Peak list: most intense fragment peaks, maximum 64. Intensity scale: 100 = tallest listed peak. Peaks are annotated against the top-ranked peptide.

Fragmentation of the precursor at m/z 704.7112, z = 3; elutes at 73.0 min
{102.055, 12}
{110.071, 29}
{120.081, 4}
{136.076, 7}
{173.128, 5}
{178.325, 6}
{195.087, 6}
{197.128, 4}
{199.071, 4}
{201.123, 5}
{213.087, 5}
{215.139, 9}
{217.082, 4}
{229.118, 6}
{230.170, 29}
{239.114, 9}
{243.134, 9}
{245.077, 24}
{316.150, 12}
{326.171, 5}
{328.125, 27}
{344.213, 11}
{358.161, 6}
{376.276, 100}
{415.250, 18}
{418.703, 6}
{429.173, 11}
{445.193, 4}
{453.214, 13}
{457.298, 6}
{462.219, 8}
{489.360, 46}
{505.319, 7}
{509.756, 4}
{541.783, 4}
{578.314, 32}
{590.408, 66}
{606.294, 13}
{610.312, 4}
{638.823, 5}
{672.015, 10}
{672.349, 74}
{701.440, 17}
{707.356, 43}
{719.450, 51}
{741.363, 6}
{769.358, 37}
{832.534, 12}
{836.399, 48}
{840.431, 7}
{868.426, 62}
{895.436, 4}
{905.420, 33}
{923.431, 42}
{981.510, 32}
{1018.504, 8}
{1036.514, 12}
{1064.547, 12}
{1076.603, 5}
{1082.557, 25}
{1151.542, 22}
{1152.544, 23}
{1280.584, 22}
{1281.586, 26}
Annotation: y1 +K(tmt) = 376.276, y2 +L = 489.360, y3 +T = 590.408, y4 +E = 719.450, y5 +L = 832.534, y7 +DQ(deam) = 1076.603, b1 +(tmt)-N = 344.213, b2 +A = 415.250, b3 +Y = 578.314, b4 +E = 707.356, b5 +E = 836.399, b6 +S = 923.431, b7 +L = 1036.514, b8 +D = 1151.542, b9 +Q(deam) = 1280.584, y4-H2O = 701.440, y12-H2O^2+ = 840.431, b6-H2O = 905.420, b7-H2O = 1018.504, a6 = 895.436, internal SL-CO = 173.128, internal TL-H2O = 197.128, internal ES-H2O = 199.071, internal SL = 201.123, internal TL = 215.139, internal ES = 217.082, internal LD = 229.118, internal Q(deam)L = 243.134, internal DQ(deam) = 245.077, internal SLD = 316.150, internal LDQ(deam) = 358.161, internal ESLD = 445.193, imm E = 102.055, imm Y = 136.076, intact tag = 230.170, b8 M+1 = 1152.544, b9 M+1 = 1281.586
What it could be:
* (tmt)-NAYEESLDQ(deam)LETLK(tmt): highly likely, 95%
* (tmt)-NAYEESLDQLETLK(tmt) picked at isotope +1: less likely, 5%
A deamidated peptide is hard to tell from a heavier isotope of the unmodified one.
Modified residues: a TMT 6/10/11-plex tag on the N-terminus, deamidation on Q9 and a TMT 6/10/11-plex tag on K14 | Matched intensity: 65%

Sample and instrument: The sample comes from Mus musculus. The sample: strain: C57BL/6J; material: quadriceps muscle; extract: TiO2 phosphopeptide enrichment (acetyl-lysine flow-through); sex: male; mixed groups: young, aged, aged + Corylin, pooled reference. Protein digestion was performed with trypsin. These spectra were measured on Orbitrap Fusion Lumos.